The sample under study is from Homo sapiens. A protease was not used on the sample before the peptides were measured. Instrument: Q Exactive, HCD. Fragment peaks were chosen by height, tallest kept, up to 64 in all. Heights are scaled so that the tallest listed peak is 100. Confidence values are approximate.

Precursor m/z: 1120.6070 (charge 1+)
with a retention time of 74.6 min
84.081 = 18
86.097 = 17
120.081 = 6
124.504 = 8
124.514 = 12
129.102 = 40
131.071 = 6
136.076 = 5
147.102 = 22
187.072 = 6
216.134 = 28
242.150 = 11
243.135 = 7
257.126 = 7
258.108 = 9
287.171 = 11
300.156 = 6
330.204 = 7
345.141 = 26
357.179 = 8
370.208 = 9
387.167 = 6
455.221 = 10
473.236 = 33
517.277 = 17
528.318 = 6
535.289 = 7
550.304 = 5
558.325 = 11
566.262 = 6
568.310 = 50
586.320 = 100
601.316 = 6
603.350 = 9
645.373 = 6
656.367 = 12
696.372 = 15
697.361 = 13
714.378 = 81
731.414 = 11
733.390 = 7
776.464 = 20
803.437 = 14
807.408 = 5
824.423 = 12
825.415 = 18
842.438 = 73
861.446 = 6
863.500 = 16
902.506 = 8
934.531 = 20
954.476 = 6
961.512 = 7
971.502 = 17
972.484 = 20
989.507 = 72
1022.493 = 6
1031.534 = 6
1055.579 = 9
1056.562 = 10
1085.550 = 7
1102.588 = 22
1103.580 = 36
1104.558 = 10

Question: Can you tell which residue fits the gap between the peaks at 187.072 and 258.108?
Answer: Here the gap is 71.036, a match for alanine (A) with its residue mass of 71.037.

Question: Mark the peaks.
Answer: 535.29 y4, 776.46 y6, 863.50 y7, 934.53 y8, 187.07 b2, 258.11 b3, 345.14 b4, 473.24 b5, 586.32 b6, 714.38 b7, 842.44 b8, 989.51 b9, 517.28 y4-H2O, 455.22 b5-H2O, 568.31 b6-H2O, 696.37 b7-H2O, 824.42 b8-H2O, 825.42 b8-NH3, 971.50 b9-H2O, 972.48 b9-NH3, 558.33 a6, 961.51 a9, 1102.59 precursor-H2O, 1103.58 precursor-NH3, 216.13 SK internal, 242.15 LQ internal, 257.13 QQ internal, 287.17 ASK internal, 370.21 LQQ internal, 84.08 K-NH3 immonium, 86.10 L/I immonium, 120.08 F immonium

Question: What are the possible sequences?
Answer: GEASKLQQFL (probable)

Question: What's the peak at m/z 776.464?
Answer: The ion y6 gives the peak at m/z 776.464; it corresponds to the last 6 residues (KLQQFL), charge 1+.